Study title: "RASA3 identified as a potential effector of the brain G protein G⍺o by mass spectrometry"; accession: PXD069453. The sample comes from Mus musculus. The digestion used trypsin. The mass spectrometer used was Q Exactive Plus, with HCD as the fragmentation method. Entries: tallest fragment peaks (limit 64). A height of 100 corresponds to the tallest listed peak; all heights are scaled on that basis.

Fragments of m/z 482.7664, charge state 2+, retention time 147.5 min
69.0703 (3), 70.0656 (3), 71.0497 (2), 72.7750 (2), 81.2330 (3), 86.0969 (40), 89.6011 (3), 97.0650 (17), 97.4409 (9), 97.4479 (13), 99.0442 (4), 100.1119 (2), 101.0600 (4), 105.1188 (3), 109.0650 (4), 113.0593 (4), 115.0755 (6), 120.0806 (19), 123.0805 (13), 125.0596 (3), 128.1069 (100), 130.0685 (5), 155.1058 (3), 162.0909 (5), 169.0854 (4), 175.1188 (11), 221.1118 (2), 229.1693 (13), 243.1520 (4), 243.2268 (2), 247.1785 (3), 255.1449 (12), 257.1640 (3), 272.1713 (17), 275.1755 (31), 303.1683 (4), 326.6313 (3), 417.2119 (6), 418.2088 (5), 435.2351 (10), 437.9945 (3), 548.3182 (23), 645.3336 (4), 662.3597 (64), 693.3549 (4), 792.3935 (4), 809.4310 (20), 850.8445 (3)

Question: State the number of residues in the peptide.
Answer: A total of 7 residues.

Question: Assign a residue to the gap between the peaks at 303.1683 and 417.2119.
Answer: A difference of 114.0436 is observed; it matches asparagine (N), residue mass 114.0429.

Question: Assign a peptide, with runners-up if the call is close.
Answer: [Acetyl]-IFNLYPR
Conf.: 0.85
Lower-ranked matches: another sequence or form (confidence 0.15)

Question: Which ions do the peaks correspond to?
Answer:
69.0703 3 ?
70.0656 3 P immonium
71.0497 2 ?
72.7750 2 ?
81.2330 3 ?
86.0969 40 L/I immonium
89.6011 3 ?
97.0650 17 ?
97.4409 9 ?
97.4479 13 ?
99.0442 4 ?
100.1119 2 ?
101.0600 4 ?
105.1188 3 ?
109.0650 4 ?
113.0593 4 ?
115.0755 6 ?
120.0806 19 F immonium
123.0805 13 ?
125.0596 3 ?
128.1069 100 a1
130.0685 5 ?
155.1058 3 ?
162.0909 5 ?
169.0854 4 ?
175.1188 11 y1
221.1118 2 ?
229.1693 13 ?
243.1520 4 ?
243.2268 2 ?
247.1785 3 ?
255.1449 12 y2-NH3
257.1640 3 ?
272.1713 17 y2
275.1755 31 a2
303.1683 4 b2
326.6313 3 ?
417.2119 6 b3
418.2088 5 y3-NH3
435.2351 10 y3
437.9945 3 ?
548.3182 23 y4
645.3336 4 y5-NH3
662.3597 64 y5
693.3549 4 b5
792.3935 4 y6-NH3
809.4310 20 y6
850.8445 3 ?

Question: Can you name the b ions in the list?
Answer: b2, b3 and b5.